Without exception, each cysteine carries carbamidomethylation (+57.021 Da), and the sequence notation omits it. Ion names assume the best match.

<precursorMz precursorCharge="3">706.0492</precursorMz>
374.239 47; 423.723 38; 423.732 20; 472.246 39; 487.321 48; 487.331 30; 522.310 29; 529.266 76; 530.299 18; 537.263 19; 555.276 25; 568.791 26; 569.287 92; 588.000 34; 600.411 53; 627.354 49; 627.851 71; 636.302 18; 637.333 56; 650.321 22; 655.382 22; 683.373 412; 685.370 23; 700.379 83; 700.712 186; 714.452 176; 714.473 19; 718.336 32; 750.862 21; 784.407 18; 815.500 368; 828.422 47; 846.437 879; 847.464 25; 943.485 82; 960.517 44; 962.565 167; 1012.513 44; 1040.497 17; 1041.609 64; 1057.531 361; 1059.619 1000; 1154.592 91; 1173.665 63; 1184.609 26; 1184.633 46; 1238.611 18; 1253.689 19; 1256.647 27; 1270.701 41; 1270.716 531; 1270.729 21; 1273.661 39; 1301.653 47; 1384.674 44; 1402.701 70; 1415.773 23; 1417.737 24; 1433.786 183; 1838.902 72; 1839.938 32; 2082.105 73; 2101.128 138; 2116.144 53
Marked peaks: 374.239: y3 +NIK; 487.321: y4 +L; 600.411: y5 +I; 714.452: y6 +N; 815.500: y7 +T; 962.565: y8 +F; 1059.619: y9 +P; 1173.665: y10 +N; 1270.716: y11 +P; 1433.786: y12 +Y; 683.373: b6; 846.437: b7 +Y; 423.723: b7++; 943.485: b8 +P; 472.246: b8++; 1057.531: b9 +N; 529.266: b9++; 1154.592: b10 +P; 1301.653: b11 +F; 1402.701: b12 +T; 1041.609: y9-H2O; 1253.689: y11-NH3; 627.354: y11-NH3++; 1415.773: y12-H2O; 828.422: b7-H2O; 1040.497: b9-NH3; 568.791: b10-H2O++; 569.287: b10-NH3++; 1839.938: b16-NH3; 655.382: a6; 1273.661: a11; 700.379: precursor-NH3+++; 2116.144: precursor; 555.276: int(PENTI); 718.336: int(PENTIY); 627.851: y11-NH3++ iso1; 700.712: precursor-NH3+++ iso1
ID: KPENTIYPNPFTNILNIK
Assignment confidence: 99%
Chemical formula: C98H154N24O28; Theoretical neutral mass: 2115.1364 Da; Mass error: -5.0 ppm; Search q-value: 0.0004; Protein match: T9SS C-terminal target domain-containing protein (D1632_04240, A0A3M7LG79); Location: 245-262; Organism: Chryseobacterium nematophagum; Order not fixed by the main ion series: K1-I6, N16-K18

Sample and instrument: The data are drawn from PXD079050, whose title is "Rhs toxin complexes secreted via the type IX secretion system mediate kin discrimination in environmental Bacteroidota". The sample analysed here came from Chryseobacterium nematophagum. Proteins were subjected to digestion with trypsin. Source instrument: timsTOF HT.